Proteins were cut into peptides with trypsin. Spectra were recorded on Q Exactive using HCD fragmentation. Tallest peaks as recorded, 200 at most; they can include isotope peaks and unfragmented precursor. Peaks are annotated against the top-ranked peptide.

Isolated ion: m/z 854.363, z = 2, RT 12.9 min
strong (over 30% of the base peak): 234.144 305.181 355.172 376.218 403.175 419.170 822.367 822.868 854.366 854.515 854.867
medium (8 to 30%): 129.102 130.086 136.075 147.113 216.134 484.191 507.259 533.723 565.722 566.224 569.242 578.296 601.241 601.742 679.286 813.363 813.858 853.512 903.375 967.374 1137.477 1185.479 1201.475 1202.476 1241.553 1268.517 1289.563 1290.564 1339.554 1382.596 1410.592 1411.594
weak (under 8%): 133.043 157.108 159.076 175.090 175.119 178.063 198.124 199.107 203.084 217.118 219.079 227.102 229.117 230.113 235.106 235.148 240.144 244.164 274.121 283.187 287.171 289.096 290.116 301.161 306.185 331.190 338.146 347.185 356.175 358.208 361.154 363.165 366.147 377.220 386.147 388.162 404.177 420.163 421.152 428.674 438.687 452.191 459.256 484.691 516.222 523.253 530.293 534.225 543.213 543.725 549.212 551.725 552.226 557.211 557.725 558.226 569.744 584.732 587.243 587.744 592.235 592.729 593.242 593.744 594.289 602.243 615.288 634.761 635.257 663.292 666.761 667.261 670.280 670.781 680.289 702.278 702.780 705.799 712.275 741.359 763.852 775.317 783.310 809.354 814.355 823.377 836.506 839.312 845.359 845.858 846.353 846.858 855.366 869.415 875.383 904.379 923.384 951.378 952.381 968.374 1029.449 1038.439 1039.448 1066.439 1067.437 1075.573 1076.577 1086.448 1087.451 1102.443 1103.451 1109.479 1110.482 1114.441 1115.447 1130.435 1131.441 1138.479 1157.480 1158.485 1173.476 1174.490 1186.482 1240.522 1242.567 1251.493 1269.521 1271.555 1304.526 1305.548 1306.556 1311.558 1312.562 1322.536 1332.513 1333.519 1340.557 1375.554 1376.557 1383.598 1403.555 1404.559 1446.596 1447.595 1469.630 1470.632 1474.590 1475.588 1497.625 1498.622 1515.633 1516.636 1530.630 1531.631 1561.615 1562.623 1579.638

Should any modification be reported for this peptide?
Yep: oxidation on M2 and carbamidomethylation on C6.

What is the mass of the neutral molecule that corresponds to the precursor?
Taking the proton mass 1.00728 off the m/z and then multiplying by 2 gives 1706.711 Da.

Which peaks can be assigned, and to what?
147.113 y1 +K | 234.144 y2 +S | 305.181 y3 +A | 376.218 y4 +A | 507.259 y5 +M | 578.296 y6 +A | 741.359 y7 +Y | 869.415 y8 +Q | 1029.449 y9 +C[Carbamidomethyl] | 1289.563 y11 +PY | 419.170 b3 +RM[Oxidation]D | 516.222 b4 +P | 679.286 b5 +Y | 839.312 b6 +C[Carbamidomethyl] | 967.374 b7 +Q | 484.191 b7^2 | 1130.435 b8 +Y | 565.722 b8^2 | 1201.475 b9 +A | 601.241 b9^2 | 1332.513 b10 +M | 666.761 b10^2 | 1403.555 b11 +A | 702.278 b11^2 | 1474.590 b12 +A | 1561.615 b13 +S | 129.102 y1-H2O | 130.086 y1-NH3 | 216.134 y2-H2O | 217.118 y2-NH3 | 287.171 y3-H2O | 358.208 y4-H2O | 1271.555 y11-H2O | 240.144 b2-CH4SO | 355.172 b3-CH4SO | 615.288 b5-CH4SO | 775.317 b6-CH4SO | 903.375 b7-CH4SO | 1066.439 b8-CH4SO | 557.211 b8-NH3^2 | 1137.477 b9-CH4SO | 592.235 b9-H2O^2 | 592.729 b9-NH3^2 | 1268.517 b10-CH4SO | 1339.554 b11-CH4SO | 1410.592 b12-CH4SO | 1497.625 b13-CH4SO | 1102.443 a8 | 1173.476 a9 | 1304.526 a10 | 1375.554 a11 | 1446.596 a12 | 822.367 precursor-CH4SO^2 | 845.359 precursor-H2O^2 | 845.858 precursor-NH3^2 | 854.366 precursor^2 | 159.076 internal-AS | 175.090 internal-AM-CO | 203.084 internal-AM | 230.113 internal-AAS | 235.106 internal-YA | 274.121 internal-AMA | 289.096 internal-C[Carbamidomethyl]Q | 361.154 internal-MAAS | 363.165 internal-QYA | 366.147 internal-YAM | 421.152 internal-PYC[Carbamidomethyl] | 549.212 internal-PYC[Carbamidomethyl]Q | 712.275 internal-PYC[Carbamidomethyl]QY | 783.310 internal-PYC[Carbamidomethyl]QYA | 133.043 immonium C(cam) | 136.075 immonium Y | 235.148 y2 13C | 306.185 y3 13C | 356.175 b3-CH4SO 13C | 377.220 y4 13C | 484.691 b7^2 13C | 566.224 b8^2 13C | 601.742 b9^2 13C | 602.243 b9^2 13C2 | 667.261 b10^2 13C | 680.289 b5 13C | 702.780 b11^2 13C | 822.868 precursor-CH4SO^2 13C | 823.377 precursor-CH4SO^2 13C2 | 846.353 precursor-NH3^2 13C | 846.858 precursor-NH3^2 13C2 | 854.867 precursor^2 13C | 855.366 precursor^2 13C2 | 904.379 b7-CH4SO 13C | 968.374 b7 13C | 1067.437 b8-CH4SO 13C | 1103.451 a8 13C | 1131.441 b8 13C | 1138.479 b9-CH4SO 13C | 1202.476 b9 13C | 1269.521 b10-CH4SO 13C | 1290.564 y11 13C | 1333.519 b10 13C | 1340.557 b11-CH4SO 13C | 1376.557 a11 13C | 1404.559 b11 13C | 1411.594 b12-CH4SO 13C | 1447.595 a12 13C | 1475.588 b12 13C | 1498.622 b13-CH4SO 13C | 1562.623 b13 13C

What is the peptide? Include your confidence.
RM[Oxidation]DPYC[Carbamidomethyl]QYAMAASK, 90%

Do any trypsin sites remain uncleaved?
The enzyme failed to cut after R1, giving a count of 1.

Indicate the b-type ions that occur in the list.
b3, b4, b5, b6, b7, b8, b9, b10, b11, b12 and b13.